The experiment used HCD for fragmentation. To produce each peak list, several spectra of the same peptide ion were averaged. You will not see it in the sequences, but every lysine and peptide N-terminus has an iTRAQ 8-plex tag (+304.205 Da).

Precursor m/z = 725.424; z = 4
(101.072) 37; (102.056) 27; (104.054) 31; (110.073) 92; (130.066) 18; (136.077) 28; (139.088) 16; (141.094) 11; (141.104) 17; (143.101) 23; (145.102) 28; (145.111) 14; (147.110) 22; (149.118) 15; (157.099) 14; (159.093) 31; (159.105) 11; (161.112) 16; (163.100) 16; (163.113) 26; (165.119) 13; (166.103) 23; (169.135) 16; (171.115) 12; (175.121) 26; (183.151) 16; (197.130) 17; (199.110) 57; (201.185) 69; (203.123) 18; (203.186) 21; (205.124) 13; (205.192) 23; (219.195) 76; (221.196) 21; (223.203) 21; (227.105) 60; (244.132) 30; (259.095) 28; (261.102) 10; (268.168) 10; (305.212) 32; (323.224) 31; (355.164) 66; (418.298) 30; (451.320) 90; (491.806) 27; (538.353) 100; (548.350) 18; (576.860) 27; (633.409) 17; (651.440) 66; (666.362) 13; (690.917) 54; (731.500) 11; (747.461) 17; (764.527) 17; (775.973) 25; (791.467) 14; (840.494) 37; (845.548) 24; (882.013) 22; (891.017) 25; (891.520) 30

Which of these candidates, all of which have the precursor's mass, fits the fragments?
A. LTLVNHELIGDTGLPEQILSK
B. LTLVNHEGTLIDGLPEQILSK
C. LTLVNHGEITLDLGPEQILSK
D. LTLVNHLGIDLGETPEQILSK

D (LTLVNHLGIDLGETPEQILSK). b and y ions matched in the spectrum: 9 for A, 9 for B, 9 for C and 16 for D.

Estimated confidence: 99%
Fragment annotation: {"immonium Q": 101.072, "immonium E": 102.056, "immonium H": 110.073, "whole tag": 305.212, "internal PEQ": 355.164, "b1": 418.298, "y1": 451.320, "b6(2+)": 491.806, "y2": 538.353, "b7(2+)": 548.350, "b8(2+)": 576.860, "b9(2+)": 633.409, "y3": 651.440, "b10(2+)": 690.917, "b4": 731.500, "b11(2+)": 747.461, "y4": 764.527, "b12(2+)": 775.973, "b13(2+)": 840.494, "b5": 845.548, "b14-18(2+)": 882.013, "b14(2+)": 891.017, "b14(2+) isotope": 891.520}